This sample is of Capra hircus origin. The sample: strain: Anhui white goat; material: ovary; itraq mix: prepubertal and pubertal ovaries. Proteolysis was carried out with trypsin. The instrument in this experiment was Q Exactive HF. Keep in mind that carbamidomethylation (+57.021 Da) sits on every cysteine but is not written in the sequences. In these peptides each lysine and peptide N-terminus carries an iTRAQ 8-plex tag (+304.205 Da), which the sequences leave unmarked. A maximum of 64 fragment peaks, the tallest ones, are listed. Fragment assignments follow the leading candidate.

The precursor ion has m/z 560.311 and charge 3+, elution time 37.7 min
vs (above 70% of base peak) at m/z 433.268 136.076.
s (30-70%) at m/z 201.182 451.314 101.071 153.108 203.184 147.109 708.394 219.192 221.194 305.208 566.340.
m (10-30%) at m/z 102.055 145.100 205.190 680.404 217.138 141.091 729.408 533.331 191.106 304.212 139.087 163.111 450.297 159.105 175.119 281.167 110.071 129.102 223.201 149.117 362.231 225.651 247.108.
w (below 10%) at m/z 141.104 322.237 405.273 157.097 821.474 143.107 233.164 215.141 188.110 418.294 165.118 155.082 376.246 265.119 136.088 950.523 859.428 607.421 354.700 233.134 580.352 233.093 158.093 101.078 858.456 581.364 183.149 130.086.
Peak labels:
451.314  y1 +K
566.340  y2 +D
729.408  y3 +Y
858.456  y4 +E
433.268  b1 +Q
708.394  b3 +QF
821.474  b4 +L
950.523  b5 +E
405.273  a1
533.331  a2
680.404  a3
101.071  imm Q
102.055  imm E
136.076  imm Y
305.208  intact tag
Suggested sequence: QQFLEYDK
Estimated confidence: 0.99
PTMs: only the fixed ones | Formula: C63[13C]14H119N17[15N]2O22 | Calculated mass: 1677.9187 Da | Share of listed intensity explained: 42% | Order not fixed by the main ion series: Q2-F3